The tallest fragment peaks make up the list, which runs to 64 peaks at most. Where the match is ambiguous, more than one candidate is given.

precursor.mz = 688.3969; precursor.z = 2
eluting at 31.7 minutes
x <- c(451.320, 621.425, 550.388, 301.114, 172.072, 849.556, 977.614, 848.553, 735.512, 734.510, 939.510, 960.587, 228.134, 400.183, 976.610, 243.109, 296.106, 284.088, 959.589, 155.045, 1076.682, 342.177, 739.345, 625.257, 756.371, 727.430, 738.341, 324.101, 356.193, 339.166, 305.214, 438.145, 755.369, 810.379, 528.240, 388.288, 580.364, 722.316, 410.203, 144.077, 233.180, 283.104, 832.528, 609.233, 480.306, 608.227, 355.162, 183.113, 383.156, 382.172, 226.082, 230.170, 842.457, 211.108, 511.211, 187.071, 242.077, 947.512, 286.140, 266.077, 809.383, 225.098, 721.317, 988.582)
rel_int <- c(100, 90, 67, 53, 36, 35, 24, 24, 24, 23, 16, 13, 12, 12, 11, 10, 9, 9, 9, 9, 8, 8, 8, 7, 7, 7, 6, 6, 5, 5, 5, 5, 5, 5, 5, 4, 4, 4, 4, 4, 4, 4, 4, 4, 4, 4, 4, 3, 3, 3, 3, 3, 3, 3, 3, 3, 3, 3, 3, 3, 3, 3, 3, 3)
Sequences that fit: {"NGEVQNLAVK[+304.2071]": "very strong"}
Modifications: a TMTpro tag on K10 | Formula: C53[13C]7H103N15[15N]2O19 | Precursor mass error: +0.1 ppm | Bond coverage: 8 of 9 | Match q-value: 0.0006 | Protein match: Cullin-associated NEDD8-dissociated protein 1 (Cand1, Q6ZQ38) | Observed mass: 1374.779 Da | Order not fixed by the main ion series: N1-G2
Peak assignments:
a2 144.077
b2-NH3 155.045
b2 172.072
int. GE 187.071
int. VQ 228.134
int. QN 243.109
b3-H2O 283.104
b3-NH3 284.088
int. GEV 286.140
b3 301.114
whole tag 305.214
int. VQN 342.177
int. QNL 356.193
b4-H2O 382.172
b4-NH3 383.156
b4 400.183
y1 451.320
b5-NH3 511.211
b5 528.240
y2 550.388
y3 621.425
b6-NH3 625.257
y4 734.510
b7-NH3 738.341
b7 755.369
b8-NH3 809.383
y5 848.553
y6-NH3 959.589
y6 976.610

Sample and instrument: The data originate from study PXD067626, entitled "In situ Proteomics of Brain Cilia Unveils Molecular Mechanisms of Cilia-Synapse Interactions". The sample derives from Mus musculus. Recorded for this sample: extract: streptavidin-enriched biotinylated proteins; fraction: fraction 3. Cleaved with trypsin. Dissociation method: HCD.